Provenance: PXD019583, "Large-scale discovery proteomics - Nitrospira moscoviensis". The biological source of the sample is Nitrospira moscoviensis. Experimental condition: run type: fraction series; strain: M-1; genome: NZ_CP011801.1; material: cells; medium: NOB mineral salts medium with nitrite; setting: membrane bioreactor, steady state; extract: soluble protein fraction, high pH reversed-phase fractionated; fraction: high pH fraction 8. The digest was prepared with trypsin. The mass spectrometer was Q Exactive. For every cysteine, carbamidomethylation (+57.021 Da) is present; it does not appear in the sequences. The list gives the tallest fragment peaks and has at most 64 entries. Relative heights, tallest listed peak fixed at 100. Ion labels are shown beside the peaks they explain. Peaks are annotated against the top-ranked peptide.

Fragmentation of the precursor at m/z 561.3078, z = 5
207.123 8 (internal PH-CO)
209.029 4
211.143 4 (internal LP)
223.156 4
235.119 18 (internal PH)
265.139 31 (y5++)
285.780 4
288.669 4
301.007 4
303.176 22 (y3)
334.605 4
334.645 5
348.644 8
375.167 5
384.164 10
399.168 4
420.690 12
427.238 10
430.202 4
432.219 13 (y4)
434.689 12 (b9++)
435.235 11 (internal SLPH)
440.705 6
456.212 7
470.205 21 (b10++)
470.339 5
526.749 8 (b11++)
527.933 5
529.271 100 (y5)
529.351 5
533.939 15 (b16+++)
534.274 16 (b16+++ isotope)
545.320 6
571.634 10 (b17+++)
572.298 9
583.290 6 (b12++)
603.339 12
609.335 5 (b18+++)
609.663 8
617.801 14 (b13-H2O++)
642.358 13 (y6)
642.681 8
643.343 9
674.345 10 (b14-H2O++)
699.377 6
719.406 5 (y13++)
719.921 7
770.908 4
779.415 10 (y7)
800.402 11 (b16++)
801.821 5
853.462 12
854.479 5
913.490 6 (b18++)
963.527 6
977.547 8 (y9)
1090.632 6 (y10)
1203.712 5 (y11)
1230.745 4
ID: ATSGHGYGHAILSLPHLLVVHLPEAGR, probability 99%
Modifications: none | Monoisotopic mass: 2801.5089 Da | Explained intensity: 65% | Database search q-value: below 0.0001 | Protein's organism: Nitrospira moscoviensis | Observed mass: 2801.503 Da | Order taken from the database: A1-H9, S13-L14, P15-H16, A25-R27